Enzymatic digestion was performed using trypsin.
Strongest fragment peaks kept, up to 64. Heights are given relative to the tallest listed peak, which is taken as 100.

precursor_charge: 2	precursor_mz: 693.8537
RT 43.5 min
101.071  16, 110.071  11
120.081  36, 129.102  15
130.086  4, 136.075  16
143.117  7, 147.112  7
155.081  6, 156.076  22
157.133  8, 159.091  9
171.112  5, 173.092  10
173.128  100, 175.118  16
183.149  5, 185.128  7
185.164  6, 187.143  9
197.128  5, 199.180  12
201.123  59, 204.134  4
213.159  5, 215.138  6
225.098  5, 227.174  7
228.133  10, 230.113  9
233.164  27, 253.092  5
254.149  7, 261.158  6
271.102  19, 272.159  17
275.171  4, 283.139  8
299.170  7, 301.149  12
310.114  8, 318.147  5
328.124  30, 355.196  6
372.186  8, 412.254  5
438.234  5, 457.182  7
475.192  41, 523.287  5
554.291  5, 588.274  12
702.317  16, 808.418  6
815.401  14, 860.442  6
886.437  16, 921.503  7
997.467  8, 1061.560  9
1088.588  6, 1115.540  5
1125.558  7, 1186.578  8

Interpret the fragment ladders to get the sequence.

For precursor m/z 693.8537 and charge 2+: neutral mass 1385.693 Da.

y series read C-terminus first; origin at water plus a proton (19.018):
y1 156.076: +137.058 = H
y2 271.102: +115.026 = D
y3 328.124: +57.022 = G
y4 475.192: +147.068 = F
y5 588.274: +113.082 = L/I
y6 702.317: +114.043 = N
y7 815.401: +113.084 = L/I
y8 886.437: +71.036 = A
y10 1115.540: +229.103 = possibly Q + T (order not shown)
y11 1186.578: +71.038 = A
From the last y ion to the intact peptide (MH+): 200.12 = possibly L/I + S, or T + V (order not shown)

Reading from the N-terminal end, the b series starts at a proton (1.007):
b2 201.123: +200.116 = possibly L/I + S, or T + V (order not shown)
b3 272.159: +71.036 = A

Sequence with mass gaps: [200.116 Da]A[229.103 Da]ALNLFGDH. Read L as L or I.

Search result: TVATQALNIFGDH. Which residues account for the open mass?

TV weighs 200.116, for the gap of 200.116.
TQ weighs 229.106, for the gap of 229.103.
Calculated mass 1385.694 Da; observed 1385.693 Da.

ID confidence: secure
Annotated peaks:
mz,ion
156.076,y(1)+
271.102,y(2)+
328.124,y(3)+
475.192,y(4)+
588.274,y(5)+
702.317,y(6)+
815.401,y(7)+
886.437,y(8)+
1115.540,y(10)+
1186.578,y(11)+
201.123,b(2)+
272.159,b(3)+
253.092,y(2)-H2O+
310.114,y(3)-H2O+
457.182,y(4)-H2O+
997.467,y(9)-NH3+
254.149,b(3)-H2O+
355.196,b(4)-H2O+
554.291,b(6)-H2O+
173.128,a(2)+
143.117,int VA-CO
155.081,int AT-H2O
157.133,int AL-CO
171.112,int VA
173.092,int AT
185.128,int AL
228.133,int LN
230.113,int TQ
233.164,int IF-CO
261.158,int IF
283.139,int ATQ-H2O
299.170,int ALN
301.149,int ATQ
372.186,int ATQA
412.254,int ALNI
101.071,Imm-Q
110.071,Imm-H
120.081,Imm-F